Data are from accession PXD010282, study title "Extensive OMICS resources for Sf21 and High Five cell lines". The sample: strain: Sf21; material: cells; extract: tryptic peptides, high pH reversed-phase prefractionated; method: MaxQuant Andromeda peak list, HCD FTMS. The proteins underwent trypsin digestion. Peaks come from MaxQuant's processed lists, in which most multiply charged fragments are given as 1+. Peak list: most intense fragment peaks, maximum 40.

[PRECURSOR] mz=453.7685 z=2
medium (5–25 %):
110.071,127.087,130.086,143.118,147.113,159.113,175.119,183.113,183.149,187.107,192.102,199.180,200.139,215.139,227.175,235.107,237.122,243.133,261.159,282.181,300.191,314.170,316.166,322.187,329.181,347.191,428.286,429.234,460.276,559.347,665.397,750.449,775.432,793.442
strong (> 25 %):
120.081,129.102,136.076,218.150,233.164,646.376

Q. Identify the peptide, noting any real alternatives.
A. IFSVLEAK
Probability: 99%

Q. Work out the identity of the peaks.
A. 120.08: immonium F; 129.10: y1-H2O; 130.09: y1-NH3; 147.11: y1; 159.11: int(SV-CO); 187.11: int(SV); 200.14: y2-H2O; 215.14: int(LE-CO); 218.15: y2; 233.16: a2; 235.11: int(FS); 243.13: int(LE); 261.16: b2; 282.18: int(SVL-H2O); 300.19: int(SVL); 314.17: int(LEA); 329.18: y3-H2O; 347.19: y3; 429.23: int(SVLE); 460.28: y4; 559.35: y5; 646.38: y6; 775.43: y7-H2O; 793.44: y7

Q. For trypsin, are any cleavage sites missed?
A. No, none.

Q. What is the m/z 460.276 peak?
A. It is y4 at m/z 460.276: the last 4 residues (LEAK), charge 1+.

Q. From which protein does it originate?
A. histidine--tRNA ligase (SFRICE_008880, A0A2H1VZS8, Spodoptera frugiperda), residues 481 to 488 (not unique: other genes encoding it, 1).

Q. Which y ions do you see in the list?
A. y1, y2, y3, y4, y5, y6 and y7.